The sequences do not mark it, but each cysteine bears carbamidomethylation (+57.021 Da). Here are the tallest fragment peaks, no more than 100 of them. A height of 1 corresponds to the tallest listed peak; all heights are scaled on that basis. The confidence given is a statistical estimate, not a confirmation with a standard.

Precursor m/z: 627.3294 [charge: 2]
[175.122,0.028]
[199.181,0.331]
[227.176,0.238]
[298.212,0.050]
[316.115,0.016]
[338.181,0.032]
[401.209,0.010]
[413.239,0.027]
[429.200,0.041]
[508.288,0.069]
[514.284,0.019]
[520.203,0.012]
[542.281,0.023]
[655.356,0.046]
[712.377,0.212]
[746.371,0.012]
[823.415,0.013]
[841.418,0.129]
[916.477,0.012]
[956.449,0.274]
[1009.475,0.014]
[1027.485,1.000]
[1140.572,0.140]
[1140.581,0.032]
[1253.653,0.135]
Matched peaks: 175.122 [y1 +R], 338.181 [y2 +Y], 508.288 [y4 +GL], 655.356 [y5 +F], 712.377 [y6 +G], 841.418 [y7 +E], 956.449 [y8 +D], 1027.485 [y9 +A], 1140.572 [y10 +L], 227.176 [b2 +IL], 298.212 [b3 +A], 413.239 [b4 +D], 542.281 [b5 +E], 746.371 [b7 +GF], 916.477 [b9 +GL], 823.415 [y7-18], 1009.475 [y9-18], 199.181 [a2], 514.284 [a5], 1253.653 [prec], 316.115 [internal-ADE], 429.200 [internal-LADE]
Peptide: ILADEGFGLYR
How sure: 0.99
Mods: none; Formula: C58H88N14O17; Monoisotopic mass: 1252.6452 Da; Precursor mass error: -0.7 ppm; Share of listed intensity explained: 98%; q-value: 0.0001; Residues the ladder does not order: G8-L9

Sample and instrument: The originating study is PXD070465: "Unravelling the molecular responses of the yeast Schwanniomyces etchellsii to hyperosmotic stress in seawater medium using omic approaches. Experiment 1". Conditions of this sample: organism: Schwanniomyces etchellsii; strain: CECT 11406; material: yeast cells. Proteins were subjected to digestion with trypsin. Mass spectrometer: TripleTOF 6600+.